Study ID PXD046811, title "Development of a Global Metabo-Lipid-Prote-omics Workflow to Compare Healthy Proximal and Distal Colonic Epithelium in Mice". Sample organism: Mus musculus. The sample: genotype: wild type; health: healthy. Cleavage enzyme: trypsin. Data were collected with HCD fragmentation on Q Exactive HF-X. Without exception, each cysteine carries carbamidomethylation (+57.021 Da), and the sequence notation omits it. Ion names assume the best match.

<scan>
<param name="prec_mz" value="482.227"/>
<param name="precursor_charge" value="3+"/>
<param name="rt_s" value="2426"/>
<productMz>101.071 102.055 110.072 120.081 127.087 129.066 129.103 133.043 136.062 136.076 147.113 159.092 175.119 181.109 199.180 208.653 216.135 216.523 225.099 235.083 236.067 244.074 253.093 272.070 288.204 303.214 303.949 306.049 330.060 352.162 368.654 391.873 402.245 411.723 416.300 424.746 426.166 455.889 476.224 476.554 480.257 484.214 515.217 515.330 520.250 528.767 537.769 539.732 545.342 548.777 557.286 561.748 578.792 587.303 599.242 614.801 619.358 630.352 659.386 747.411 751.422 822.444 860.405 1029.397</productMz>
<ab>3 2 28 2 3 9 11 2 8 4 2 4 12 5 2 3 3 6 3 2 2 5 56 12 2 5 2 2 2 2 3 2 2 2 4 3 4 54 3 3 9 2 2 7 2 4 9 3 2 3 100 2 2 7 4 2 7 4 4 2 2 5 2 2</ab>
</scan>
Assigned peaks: y1 at 175.119 | y2 at 303.214 | y3 at 416.300 | y3++ at 208.653 | y4 at 545.342 | y5 at 659.386 | y6 at 822.444 | y6++ at 411.723 | y7++ at 480.257 | y8++ at 537.769 | y9++ at 587.303 | y9+++ at 391.873 | b2 at 272.070 | y8-H2O++ at 528.767 | y9-NH3++ at 578.792 | a2 at 244.074 | precursor-H2O+++ at 476.224 | precursor-NH3+++ at 476.554 | int(VDH) at 352.162 | Q immonium at 101.071 | E immonium at 102.055 | H immonium at 110.072 | C(cam) immonium at 133.043 | Y immonium at 136.076
Rank 1: (-17.03)-QCVDHYNEIKR
ID confidence: very strong, 99%
Next best: none found
Modified residues: cyclisation to pyroglutamate on the N-terminus
Elemental formula: C61H93N19O20S
Monoisotopic mass: 1443.6565 Da
Protein: NADH dehydrogenase [ubiquinone] 1 alpha subcomplex subunit 10, mitochondrial (Ndufa10, Q99LC3)
Position in protein: 182-192
Protein's organism: Mus musculus